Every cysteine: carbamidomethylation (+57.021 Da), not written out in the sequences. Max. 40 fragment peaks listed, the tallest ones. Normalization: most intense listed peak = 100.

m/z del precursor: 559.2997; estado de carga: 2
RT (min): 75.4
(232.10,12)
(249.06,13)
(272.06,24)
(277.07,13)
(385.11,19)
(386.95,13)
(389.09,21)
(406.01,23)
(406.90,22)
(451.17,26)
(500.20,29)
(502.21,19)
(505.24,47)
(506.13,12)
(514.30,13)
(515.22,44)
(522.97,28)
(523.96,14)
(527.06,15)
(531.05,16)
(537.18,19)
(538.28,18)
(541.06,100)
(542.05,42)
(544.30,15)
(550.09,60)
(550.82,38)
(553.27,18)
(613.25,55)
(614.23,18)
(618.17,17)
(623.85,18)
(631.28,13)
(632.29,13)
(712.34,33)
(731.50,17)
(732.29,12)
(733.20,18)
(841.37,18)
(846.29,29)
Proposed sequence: M[Dioxidation]LEVLDIPR (90%)
Formula: C48H84N12O16S | Precursor error: -0.0 ppm | Explained intensity: 43% | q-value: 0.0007 | Species: Escherichia coli
Assigned peaks: 550.09 precursor-H2O^2+, 613.25 y5, 505.24 b4, 712.34 y6, 500.20 y4, 846.29 b7, 272.06 y2, 406.01 b3, 385.11 y3, 841.37 y7, 733.20 b6, 614.23 y5 M+1, 618.17 b5, 277.07 b2, 249.06 a2, 506.13 b4 M+1

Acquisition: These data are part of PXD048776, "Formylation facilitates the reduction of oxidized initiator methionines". The sample comes from Escherichia coli. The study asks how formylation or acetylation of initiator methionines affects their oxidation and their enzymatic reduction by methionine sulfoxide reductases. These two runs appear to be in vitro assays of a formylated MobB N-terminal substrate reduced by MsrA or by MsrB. Recorded for this sample: method: C18 nanoLC, Orbitrap Fusion Lumos, positive mode, DDA CID. The protein sample was treated with trypsin for digestion. Tandem mass spectra were obtained by CID. Fragments were measured at unit resolution, so match them within 0.5 m/z.